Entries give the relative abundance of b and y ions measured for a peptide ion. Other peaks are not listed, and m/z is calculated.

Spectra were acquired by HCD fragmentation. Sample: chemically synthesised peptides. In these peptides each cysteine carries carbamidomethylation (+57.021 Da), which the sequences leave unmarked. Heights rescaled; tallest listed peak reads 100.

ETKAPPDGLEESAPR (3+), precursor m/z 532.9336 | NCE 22
	175.12|2 [y1]
	231.10|3 [b2]
	272.17|31 [y2]
	280.15|4 [y5++]
	343.21|25 [y3]
	344.67|18 [y6++]
	359.19|1 [b3]
	398.70|4 [b8++]
	401.21|5 [y7++]
	429.72|4 [y8++]
	430.24|74 [y4]
	455.24|13 [b9++]
	519.76|18 [b10++]
	535.76|4 [y10++]
	559.28|100 [y5]
	584.28|21 [b11++]
	619.80|4 [y12++]
	627.80|5 [b12++]
	663.31|3 [b13++]
	683.85|8 [y13++]
	688.33|87 [y6]
	739.36|6 [b7]
	796.38|26 [b8]
	801.41|3 [y7]
	858.43|4 [y8]
	909.47|15 [b9]
	973.46|2 [y9]
	1038.51|4 [b10]

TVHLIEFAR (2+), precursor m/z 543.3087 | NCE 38
	175.12|22 [y1]
	201.12|3 [b2]
	246.16|3 [y2]
	338.18|44 [b3]
	393.22|20 [y3]
	443.25|43 [y7++]
	451.27|6 [b4]
	522.27|26 [y4]
	635.35|100 [y5]
	693.39|1 [b6]
	748.44|98 [y6]
	885.49|32 [y7]

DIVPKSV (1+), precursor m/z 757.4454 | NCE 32
	229.12|19 [b2]
	328.19|4 [b3]
	333.21|9 [y3]
	430.27|100 [y4]
	529.33|7 [y5]
	640.37|4 [b6]

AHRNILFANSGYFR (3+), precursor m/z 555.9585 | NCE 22
	209.10|4 [b2]
	296.67|38 [b5++]
	322.19|4 [y2]
	353.21|100 [b6++]
	372.18|8 [y6++]
	407.70|4 [y7++]
	426.75|96 [b7++]
	462.26|96 [b8++]
	481.23|19 [y8++]
	485.25|8 [y3]
	519.29|50 [b9++]
	542.27|42 [y4]
	562.80|38 [b10++]
	591.31|8 [b11++]
	592.33|19 [b5]
	629.30|46 [y5]
	705.42|38 [b6]
	729.39|12 [y12++]
	743.35|69 [y6]
	814.38|50 [y7]
	852.48|15 [b7]
	923.52|12 [b8]
	961.45|50 [y8]

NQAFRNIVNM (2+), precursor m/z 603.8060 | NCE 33
	150.06|55 [y1]
	243.11|82 [b2]
	264.10|95 [y2]
	314.15|34 [b3]
	363.17|9 [y3]
	366.18|36 [b6++]
	422.72|19 [b7++]
	461.21|8 [b4]
	472.26|7 [b8++]
	617.32|14 [b5]
	731.36|61 [b6]
	746.40|14 [y6]
	844.44|70 [b7]
	893.47|43 [y7]
	943.51|100 [b8]
	964.50|97 [y8]
	1057.55|15 [b9]

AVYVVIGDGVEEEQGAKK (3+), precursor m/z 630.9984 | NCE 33
	147.11|13 [y1]
	171.11|45 [b2]
	275.21|10 [y2]
	334.18|57 [b3]
	346.24|2 [y3]
	403.27|15 [y4]
	433.24|26 [b4]
	459.73|5 [y8++]
	509.26|3 [y9++]
	531.32|13 [y5]
	532.31|7 [b5]
	537.77|27 [y10++]
	595.29|15 [y11++]
	623.80|81 [y12++]
	660.37|21 [y6]
	680.34|100 [y13++]
	729.88|90 [y14++]
	779.41|26 [y15++]
	789.41|24 [y7]
	860.94|19 [y16++]
	918.45|65 [y8]
	1017.52|9 [y9]
	1074.54|37 [y10]
	1189.57|18 [y11]
	1246.59|95 [y12]
	1359.68|29 [y13]
	1360.66|11 [b13]
	1458.74|9 [y14]

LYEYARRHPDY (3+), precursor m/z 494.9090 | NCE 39
	182.08|7 [y1]
	277.15|4 [b2]
	297.11|10 [y2]
	394.16|31 [y3]
	398.70|4 [b6++]
	457.73|20 [y7++]
	531.22|4 [y4]
	539.26|21 [y8++]
	603.79|100 [y9++]
	685.32|49 [y10++]
	687.32|3 [y5]
	796.40|9 [b6]